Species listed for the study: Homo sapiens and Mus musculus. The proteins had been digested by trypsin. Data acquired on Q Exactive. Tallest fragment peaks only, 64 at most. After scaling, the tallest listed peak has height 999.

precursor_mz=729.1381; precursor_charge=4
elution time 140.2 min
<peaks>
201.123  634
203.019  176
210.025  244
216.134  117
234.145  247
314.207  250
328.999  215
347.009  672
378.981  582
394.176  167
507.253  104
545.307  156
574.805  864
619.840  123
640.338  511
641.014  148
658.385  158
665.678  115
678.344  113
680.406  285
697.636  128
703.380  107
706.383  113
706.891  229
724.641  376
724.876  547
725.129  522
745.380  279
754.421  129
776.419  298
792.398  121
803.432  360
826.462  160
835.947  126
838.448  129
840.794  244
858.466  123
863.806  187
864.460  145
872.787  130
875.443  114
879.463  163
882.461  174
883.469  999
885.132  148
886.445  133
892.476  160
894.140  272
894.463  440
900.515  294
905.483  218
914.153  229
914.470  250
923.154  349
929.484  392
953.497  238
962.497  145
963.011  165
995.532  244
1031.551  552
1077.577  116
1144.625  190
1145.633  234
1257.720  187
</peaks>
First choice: RIPLAEWESRIAEVDASVVREIC[+57.0215]SK (confident, 99%)
Modified residues: carbamidomethylation on C23 | Theoretical neutral mass: 2912.5178 Da | Precursor error: +1.9 ppm | Matched intensity: 44% | Cleavages seen: 12 of 24 | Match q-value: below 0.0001 | From protein: Cytochrome b-c1 complex subunit 1, mitochondrial (UQCRC1, P31930) | Position in protein: 423-447 | Precursor neutral mass: 2912.523 Da | Residues the ladder does not order: R1-E6, W7-E8, S9-R10, I11-E13, V14-D15, R20-E21
Peak assignments:
m/z 216.13: y2-H2O
m/z 234.15: y2
m/z 394.18: y3
m/z 507.25: y4
m/z 574.81: y10++
m/z 619.84: b10++
m/z 640.34: y17+++
m/z 680.41: b6
m/z 703.38: b12-NH3++
m/z 724.64: precursor-H2O++++
m/z 724.88: precursor-NH3++++
m/z 725.13: precursor-NH3++++ iso1
m/z 745.38: y19+++
m/z 776.42: b13++
m/z 792.40: y6
m/z 838.45: y15++
m/z 840.79: b22+++
m/z 883.47: b15++
m/z 894.14: b23+++
m/z 923.15: b24+++
m/z 953.50: b17-H2O++
m/z 962.50: b17++
m/z 995.53: b8
m/z 1077.58: y9